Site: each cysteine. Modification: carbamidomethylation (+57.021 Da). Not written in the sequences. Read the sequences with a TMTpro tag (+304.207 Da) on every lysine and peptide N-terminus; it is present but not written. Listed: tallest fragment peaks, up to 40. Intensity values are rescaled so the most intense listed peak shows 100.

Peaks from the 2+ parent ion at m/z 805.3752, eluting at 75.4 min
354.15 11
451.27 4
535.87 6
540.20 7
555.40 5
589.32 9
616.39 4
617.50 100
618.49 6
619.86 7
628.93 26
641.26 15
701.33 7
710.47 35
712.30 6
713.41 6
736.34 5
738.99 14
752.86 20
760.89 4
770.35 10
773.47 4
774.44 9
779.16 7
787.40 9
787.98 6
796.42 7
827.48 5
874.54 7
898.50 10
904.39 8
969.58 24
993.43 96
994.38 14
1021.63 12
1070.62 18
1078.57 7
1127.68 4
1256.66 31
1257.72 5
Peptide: GFGFNAATGEYGD
Conf.: 99%
Mods: only the fixed ones
Matched intensity: 25%
Bonds covered: 7 of 12
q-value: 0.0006
Measured neutral mass: 1608.736 Da
Termini: one end was not made by the enzyme
Order not shown by the fragments: G1-F4, Y11-D13
Ion assignments: 354.15 y3, 540.20 y5, 641.26 y6, 712.30 y7, 713.41 b4, 796.42 parent-H2O++, 827.48 b5, 898.50 b6, 969.58 b7, 1070.62 b8, 1127.68 b9, 1256.66 b10, 1257.72 b10 isotope

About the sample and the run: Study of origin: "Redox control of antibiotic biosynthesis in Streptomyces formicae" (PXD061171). The analysed material came from Streptomyces formicae. Recorded for this sample: material: whole-cell biomass; medium: SFM agar; time: 5 days growth. Digestion protease: trypsin. Note that the data were acquired on Orbitrap Eclipse with CID fragmentation. Low-resolution MS/MS; allow 0.5 m/z on fragment masses.